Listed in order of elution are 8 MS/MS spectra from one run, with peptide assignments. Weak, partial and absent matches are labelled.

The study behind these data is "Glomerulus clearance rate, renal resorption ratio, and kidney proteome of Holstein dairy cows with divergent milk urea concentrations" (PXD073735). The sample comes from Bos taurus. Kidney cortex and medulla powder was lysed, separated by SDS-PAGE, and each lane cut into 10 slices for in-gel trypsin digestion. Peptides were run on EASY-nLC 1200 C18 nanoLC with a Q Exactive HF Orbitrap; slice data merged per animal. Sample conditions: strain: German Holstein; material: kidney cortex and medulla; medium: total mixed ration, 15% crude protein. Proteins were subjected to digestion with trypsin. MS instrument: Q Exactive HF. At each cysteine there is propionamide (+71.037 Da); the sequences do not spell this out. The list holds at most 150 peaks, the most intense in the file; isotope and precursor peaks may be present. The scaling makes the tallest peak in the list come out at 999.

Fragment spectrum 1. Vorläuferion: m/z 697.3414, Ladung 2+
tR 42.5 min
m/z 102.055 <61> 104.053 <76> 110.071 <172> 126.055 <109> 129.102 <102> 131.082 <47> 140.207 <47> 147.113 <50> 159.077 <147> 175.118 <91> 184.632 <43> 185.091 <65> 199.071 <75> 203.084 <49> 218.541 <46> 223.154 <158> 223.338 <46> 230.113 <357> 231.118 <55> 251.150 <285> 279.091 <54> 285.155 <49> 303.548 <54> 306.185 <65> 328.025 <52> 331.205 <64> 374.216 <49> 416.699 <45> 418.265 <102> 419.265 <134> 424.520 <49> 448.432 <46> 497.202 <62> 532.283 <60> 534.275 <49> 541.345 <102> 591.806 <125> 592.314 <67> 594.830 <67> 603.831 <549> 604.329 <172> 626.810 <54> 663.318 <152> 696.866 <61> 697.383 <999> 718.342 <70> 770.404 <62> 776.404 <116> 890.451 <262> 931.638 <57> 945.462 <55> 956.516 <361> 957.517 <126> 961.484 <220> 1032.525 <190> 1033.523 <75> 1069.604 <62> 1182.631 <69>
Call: SAAMAANLMNSGVR isolated at M+1, high
Explained intensity: 27% | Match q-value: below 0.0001 | Precursor neutral mass: 1392.668 Da (M+1 peak)
Explained peaks: [(230.11, "b3"), (890.45, "y8"), (961.48, "y9"), (1032.53, "y10"), (663.32, "y6"), (159.08, "b2"), (776.40, "y7"), (175.12, "y1"), (104.05, "imm. M"), (1033.52, "y10+i"), (331.21, "y3"), (532.28, "y5"), (231.12, "b3+i"), (131.08, "a2")]

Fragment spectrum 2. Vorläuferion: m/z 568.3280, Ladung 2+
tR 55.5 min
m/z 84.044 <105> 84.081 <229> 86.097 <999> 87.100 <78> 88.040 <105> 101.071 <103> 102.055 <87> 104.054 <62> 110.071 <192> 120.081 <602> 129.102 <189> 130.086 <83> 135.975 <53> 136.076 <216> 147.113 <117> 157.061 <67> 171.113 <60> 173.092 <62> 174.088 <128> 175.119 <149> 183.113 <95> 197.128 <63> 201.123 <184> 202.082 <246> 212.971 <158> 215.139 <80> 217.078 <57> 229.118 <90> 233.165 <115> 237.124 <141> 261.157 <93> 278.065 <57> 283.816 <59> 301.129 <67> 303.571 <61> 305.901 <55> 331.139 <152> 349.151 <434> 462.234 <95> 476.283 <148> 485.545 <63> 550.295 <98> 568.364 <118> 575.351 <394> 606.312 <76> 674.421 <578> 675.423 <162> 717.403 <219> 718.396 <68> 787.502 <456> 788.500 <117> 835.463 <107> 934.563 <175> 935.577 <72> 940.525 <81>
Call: NSFIVVSTLR, high
Explained intensity: 59% | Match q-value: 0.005 | Precursor neutral mass: 1134.641 Da
Explained peaks: [(86.10, "imm. L/I"), (120.08, "imm. F"), (674.42, "y6"), (787.50, "y7"), (349.15, "b3"), (575.35, "y5"), (202.08, "b2"), (934.56, "y8"), (675.42, "y6+i"), (331.14, "b3-H2O"), (175.12, "y1"), (476.28, "y4"), (174.09, "a2"), (788.50, "y7+i"), (233.17, "int FI-CO"), (462.23, "b4"), (261.16, "int FI"), (215.14, "int TL"), (87.10, "imm. L/I+i"), (197.13, "int TL-H2O")]

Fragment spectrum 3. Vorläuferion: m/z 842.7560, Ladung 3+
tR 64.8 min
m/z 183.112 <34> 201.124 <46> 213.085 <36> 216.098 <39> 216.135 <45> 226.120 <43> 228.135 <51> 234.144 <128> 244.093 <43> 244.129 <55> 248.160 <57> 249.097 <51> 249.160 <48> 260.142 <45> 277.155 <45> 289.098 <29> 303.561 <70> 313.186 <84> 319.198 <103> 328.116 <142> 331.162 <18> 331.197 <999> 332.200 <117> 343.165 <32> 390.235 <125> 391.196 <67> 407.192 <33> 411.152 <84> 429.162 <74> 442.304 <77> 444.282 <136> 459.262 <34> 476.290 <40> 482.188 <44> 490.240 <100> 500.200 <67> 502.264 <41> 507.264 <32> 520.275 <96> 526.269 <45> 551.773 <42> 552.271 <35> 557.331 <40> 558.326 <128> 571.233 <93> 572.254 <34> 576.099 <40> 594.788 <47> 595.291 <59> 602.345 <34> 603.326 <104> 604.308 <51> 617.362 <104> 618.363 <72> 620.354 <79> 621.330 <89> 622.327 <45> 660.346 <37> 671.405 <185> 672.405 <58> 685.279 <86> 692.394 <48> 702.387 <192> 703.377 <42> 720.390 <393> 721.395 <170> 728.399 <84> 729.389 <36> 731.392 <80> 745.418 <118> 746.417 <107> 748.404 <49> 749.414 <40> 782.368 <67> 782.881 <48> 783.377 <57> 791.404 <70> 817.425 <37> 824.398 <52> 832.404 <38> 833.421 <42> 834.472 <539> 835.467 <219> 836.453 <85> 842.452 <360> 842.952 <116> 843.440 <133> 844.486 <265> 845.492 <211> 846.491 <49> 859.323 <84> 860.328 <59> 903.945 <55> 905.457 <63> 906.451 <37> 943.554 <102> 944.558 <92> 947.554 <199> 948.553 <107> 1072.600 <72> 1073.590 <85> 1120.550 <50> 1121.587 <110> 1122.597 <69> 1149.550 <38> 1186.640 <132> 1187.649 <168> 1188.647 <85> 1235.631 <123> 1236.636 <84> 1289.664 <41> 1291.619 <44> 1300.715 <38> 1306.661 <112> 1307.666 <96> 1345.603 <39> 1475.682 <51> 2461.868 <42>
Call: YDKLTVPDDTAANCIYLNIPSK isolated at M+1, high
Explained intensity: 50% | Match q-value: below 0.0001 | Precursor neutral mass: 2525.246 Da (M+1 peak)
Explained peaks: [(331.20, "y3"), (834.47, "y7"), (720.39, "b6"), (947.55, "y8"), (702.39, "b6-H2O"), (671.41, "y6"), (721.40, "b6+i"), (328.12, "int PDD"), (444.28, "y4"), (234.14, "y2"), (558.33, "y5"), (390.24, "int IYL"), (1235.63, "y10"), (332.20, "y3+i"), (1306.66, "y11"), (1121.59, "y9"), (948.55, "y8+i"), (1307.67, "y11+i"), (520.28, "b4"), (571.23, "int PDDTAA"), (621.33, "b5"), (1236.64, "y10+i"), (313.19, "y3-H2O"), (442.30, "int KLTV"), (429.16, "int PDDT"), (1122.60, "y9+i"), (500.20, "int PDDTA"), (391.20, "int YLN"), (672.41, "y6+i"), (244.13, "int DK"), (228.14, "int LN"), (604.31, "b5-NH3"), (249.16, "int IY-CO"), (692.39, "a6"), (201.12, "int TV"), (216.14, "y2-H2O"), (277.16, "int IY"), (703.38, "b6-NH3"), (502.26, "b4-H2O"), (1289.66, "y11-NH3"), (213.09, "int PD"), (183.11, "int TV-H2O"), (407.19, "b3"), (289.10, "int NC")]

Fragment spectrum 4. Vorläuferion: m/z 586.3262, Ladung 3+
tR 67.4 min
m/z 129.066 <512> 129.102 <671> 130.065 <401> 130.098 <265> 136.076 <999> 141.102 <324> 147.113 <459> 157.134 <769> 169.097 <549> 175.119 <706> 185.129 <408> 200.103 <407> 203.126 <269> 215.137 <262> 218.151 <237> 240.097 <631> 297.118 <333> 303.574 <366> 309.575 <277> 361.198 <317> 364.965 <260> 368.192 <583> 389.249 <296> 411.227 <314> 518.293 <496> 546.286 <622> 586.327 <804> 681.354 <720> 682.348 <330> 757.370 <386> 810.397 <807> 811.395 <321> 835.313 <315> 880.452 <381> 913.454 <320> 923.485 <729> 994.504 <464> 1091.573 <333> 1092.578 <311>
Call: AIAQLPAPALEYETLR isolated at M+1, high
Explained intensity: 53% | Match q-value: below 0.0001 | Precursor neutral mass: 1755.957 Da (M+1 peak)
Explained peaks: [(136.08, "imm. Y"), (810.40, "y6"), (157.13, "a2"), (923.49, "y7"), (681.35, "y5"), (175.12, "y1"), (546.29, "y9²⁺"), (169.10, "int PA"), (518.29, "y4"), (994.50, "y8"), (185.13, "b2"), (200.10, "int AQ"), (1091.57, "y9"), (141.10, "int PA-CO"), (811.40, "y6+i"), (1092.58, "y9+i"), (389.25, "y3"), (215.14, "int TL")]

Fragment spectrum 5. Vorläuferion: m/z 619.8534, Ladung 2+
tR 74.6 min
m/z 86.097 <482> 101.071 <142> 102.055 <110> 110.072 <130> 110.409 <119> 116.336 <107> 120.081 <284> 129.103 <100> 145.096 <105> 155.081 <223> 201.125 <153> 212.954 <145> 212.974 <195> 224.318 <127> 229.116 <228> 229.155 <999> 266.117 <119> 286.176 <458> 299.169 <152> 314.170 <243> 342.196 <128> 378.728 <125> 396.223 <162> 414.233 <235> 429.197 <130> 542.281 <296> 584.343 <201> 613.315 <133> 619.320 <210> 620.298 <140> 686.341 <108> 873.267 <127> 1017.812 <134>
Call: VEIEAIAVQGPL, high
Explained intensity: 62% | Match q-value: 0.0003 | Precursor neutral mass: 1237.692 Da
Explained peaks: [(229.16, "y2"), (86.10, "imm. L/I"), (286.18, "y3"), (542.28, "b5"), (314.17, "int IEA"), (414.23, "y4"), (229.12, "b2"), (155.08, "int GP"), (584.34, "y6"), (396.22, "y4-H2O"), (201.13, "a2"), (299.17, "int AVQ"), (101.07, "imm. Q"), (342.20, "b3"), (102.06, "imm. E")]

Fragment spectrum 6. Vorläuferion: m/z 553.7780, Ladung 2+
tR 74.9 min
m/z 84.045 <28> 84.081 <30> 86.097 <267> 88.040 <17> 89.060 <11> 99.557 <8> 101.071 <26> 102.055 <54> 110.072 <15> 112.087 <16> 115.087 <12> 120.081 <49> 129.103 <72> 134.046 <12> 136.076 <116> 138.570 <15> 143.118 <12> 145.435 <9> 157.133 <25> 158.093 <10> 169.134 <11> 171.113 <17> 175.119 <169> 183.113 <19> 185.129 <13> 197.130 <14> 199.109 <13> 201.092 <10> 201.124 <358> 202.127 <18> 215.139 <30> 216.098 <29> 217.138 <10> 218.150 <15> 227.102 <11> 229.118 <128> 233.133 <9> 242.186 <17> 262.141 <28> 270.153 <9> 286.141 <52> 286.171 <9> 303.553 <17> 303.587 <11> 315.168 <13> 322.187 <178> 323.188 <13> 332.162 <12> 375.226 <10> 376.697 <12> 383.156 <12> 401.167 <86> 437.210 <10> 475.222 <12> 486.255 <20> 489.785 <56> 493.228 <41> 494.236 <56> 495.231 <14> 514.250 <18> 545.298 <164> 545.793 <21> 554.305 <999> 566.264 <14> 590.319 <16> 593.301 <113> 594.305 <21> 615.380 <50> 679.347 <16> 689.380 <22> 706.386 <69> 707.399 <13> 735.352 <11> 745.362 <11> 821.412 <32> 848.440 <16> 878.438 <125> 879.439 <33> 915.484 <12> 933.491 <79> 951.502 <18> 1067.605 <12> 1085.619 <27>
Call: DLGDIVGDFR, medium
Precursor neutral mass: 1105.541 Da
Explained peaks: [(201.12, "a2"), (86.10, "imm. L/I"), (322.19, "y2"), (175.12, "y1"), (229.12, "b2"), (878.44, "y8"), (593.30, "y5"), (401.17, "b4"), (706.39, "y6"), (494.24, "y4"), (286.14, "b3"), (120.08, "imm. F"), (879.44, "y8+i"), (821.41, "y7"), (594.31, "y5+i"), (486.26, "a5"), (514.25, "b5"), (202.13, "a2+i"), (171.11, "int LG"), (88.04, "a1"), (112.09, "imm. R-NH3"), (323.19, "y2+i"), (143.12, "int LG-CO"), (383.16, "b4-H2O"), (437.21, "y3"), (158.09, "y1-NH3")]

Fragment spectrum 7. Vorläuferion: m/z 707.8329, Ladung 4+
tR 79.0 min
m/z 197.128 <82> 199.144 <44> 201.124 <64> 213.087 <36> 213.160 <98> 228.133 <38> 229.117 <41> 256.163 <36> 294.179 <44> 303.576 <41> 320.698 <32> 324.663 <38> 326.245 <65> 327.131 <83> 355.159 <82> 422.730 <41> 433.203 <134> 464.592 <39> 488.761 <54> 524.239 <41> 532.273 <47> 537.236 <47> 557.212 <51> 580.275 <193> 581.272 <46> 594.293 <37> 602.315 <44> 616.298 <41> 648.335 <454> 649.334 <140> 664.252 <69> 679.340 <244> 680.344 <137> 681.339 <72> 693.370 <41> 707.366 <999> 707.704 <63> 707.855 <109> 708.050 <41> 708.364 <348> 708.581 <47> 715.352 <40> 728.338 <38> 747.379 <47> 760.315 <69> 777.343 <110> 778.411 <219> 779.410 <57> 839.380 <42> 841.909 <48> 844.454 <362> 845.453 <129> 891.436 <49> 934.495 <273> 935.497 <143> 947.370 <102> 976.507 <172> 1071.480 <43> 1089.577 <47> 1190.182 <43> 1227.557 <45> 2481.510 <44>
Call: SSEM[Oxidation]NVLIPTEGGDFNEFPVPEQFK isolated at M+1, low; or SSEM[Oxidation]NVLIPTEGGDFN[Deamidated]EFPVPEQFK, very low
Precursor neutral mass: 2827.302 Da (M+1 peak)
Explained peaks (best match): [(648.34, "y5"), (844.45, "y7"), (649.33, "y5+i"), (845.45, "y7+i"), (777.34, "b7"), (355.16, "int PEQ"), (664.25, "b6"), (760.32, "b7-NH3"), (326.25, "int VLI"), (294.18, "y2"), (422.73, "y7²⁺")]

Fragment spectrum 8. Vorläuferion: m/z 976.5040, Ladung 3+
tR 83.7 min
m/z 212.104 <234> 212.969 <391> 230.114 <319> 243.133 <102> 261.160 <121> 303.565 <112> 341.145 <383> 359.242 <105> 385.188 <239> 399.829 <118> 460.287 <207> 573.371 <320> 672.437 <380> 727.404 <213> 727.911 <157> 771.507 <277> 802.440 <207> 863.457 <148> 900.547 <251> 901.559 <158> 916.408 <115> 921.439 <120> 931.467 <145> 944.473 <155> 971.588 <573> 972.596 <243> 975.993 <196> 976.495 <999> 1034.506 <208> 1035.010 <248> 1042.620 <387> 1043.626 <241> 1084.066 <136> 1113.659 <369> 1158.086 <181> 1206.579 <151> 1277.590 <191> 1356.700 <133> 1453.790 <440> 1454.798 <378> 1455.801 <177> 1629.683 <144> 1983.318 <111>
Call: SAAFPCISTGVFGYPNEAAAEVVLTALR isolated at M+2, fairly high
Explained intensity: 56% | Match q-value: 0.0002 | Precursor neutral mass: 2926.490 Da (M+2 peak)
Explained peaks: [(971.59, "y9"), (1453.79, "y14"), (1042.62, "y10"), (341.15, "int PNE"), (672.44, "y6"), (1454.80, "y14+i"), (1113.66, "y11"), (573.37, "y5"), (230.11, "b3"), (771.51, "y7"), (900.55, "y8"), (972.60, "y9+i"), (1043.63, "y10+i"), (385.19, "int PCI"), (212.10, "b3-H2O"), (727.40, "y14²⁺"), (460.29, "y4"), (1455.80, "y14+2i"), (727.91, "y14²⁺+i"), (359.24, "y3")]